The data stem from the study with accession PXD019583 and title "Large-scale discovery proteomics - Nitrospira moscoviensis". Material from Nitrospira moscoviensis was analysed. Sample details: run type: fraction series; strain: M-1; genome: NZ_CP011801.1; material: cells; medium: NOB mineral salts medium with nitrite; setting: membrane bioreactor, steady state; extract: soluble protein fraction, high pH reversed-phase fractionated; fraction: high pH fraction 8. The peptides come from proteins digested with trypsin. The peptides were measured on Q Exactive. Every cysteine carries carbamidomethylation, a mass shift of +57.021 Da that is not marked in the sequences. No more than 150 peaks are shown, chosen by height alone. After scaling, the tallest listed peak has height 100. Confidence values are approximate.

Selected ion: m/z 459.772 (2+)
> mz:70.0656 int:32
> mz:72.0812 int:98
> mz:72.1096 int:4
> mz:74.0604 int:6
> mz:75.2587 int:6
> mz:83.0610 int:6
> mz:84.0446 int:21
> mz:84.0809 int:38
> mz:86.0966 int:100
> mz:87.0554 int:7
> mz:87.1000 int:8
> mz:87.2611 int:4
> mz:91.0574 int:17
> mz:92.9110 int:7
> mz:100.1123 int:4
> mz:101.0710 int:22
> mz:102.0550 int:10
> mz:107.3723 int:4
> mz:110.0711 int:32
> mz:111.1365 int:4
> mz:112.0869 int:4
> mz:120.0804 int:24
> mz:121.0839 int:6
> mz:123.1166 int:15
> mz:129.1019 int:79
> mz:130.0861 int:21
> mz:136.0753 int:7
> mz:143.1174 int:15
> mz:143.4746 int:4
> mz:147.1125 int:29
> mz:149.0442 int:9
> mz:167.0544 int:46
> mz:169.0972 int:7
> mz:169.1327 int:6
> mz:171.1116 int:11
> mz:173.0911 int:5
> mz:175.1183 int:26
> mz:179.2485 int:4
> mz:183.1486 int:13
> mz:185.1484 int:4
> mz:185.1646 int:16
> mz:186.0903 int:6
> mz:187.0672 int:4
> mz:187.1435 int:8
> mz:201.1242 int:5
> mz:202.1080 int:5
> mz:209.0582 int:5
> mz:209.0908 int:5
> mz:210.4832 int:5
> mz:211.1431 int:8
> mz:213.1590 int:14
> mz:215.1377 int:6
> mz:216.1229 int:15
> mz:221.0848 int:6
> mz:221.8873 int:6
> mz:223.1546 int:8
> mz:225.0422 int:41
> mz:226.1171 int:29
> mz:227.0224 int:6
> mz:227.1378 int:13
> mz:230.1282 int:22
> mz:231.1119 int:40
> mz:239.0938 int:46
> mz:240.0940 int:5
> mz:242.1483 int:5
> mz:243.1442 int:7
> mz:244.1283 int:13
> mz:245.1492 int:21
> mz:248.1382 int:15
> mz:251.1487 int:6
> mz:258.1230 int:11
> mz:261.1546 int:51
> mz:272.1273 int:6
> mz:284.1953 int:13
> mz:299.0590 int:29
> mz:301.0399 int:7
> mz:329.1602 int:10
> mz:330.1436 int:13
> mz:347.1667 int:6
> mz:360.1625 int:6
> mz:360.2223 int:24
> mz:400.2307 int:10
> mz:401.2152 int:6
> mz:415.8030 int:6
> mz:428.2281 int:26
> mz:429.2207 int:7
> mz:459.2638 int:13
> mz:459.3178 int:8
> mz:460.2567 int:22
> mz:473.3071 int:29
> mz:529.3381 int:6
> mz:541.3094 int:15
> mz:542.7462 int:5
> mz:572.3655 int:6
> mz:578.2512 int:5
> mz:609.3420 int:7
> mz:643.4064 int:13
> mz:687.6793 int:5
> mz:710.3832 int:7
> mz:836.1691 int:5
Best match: QFAVIVNK (prob. 99%)
Modified residues: none | Elemental formula: C43H71N11O11 | Theoretical neutral mass: 917.5335 Da | Intensity explained: 46% | Bond coverage: 6 of 7 | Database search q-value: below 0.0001 | Protein match: sulfate adenylyltransferase (cysNC, A0A0K2G723) | Location: 145-152 | Organism: Nitrospira moscoviensis | Order not fixed by the main ion series: Q1-F2
Identified fragments:
m/z 147.1125: y1
m/z 261.1546: y2
m/z 360.2223: y3
m/z 473.3071: y4
m/z 572.3655: y5
m/z 643.4064: y6
m/z 347.1667: b3
m/z 129.1019: y1-H2O
m/z 130.0861: y1-NH3
m/z 243.1442: y2-H2O
m/z 244.1283: y2-NH3
m/z 258.1230: b2-H2O
m/z 329.1602: b3-H2O
m/z 330.1436: b3-NH3
m/z 428.2281: b4-H2O
m/z 541.3094: b5-H2O
m/z 101.0710: a1
m/z 248.1382: a2
m/z 284.1953: AVI internal
m/z 72.0812: imm(V)
m/z 84.0446: imm(Q-NH3)
m/z 84.0809: imm(K-NH3)
m/z 86.0966: imm(L/I)
m/z 87.0554: imm(N)
m/z 120.0804: imm(F)
m/z 87.1000: imm(L/I) isotope
m/z 121.0839: imm(F) isotope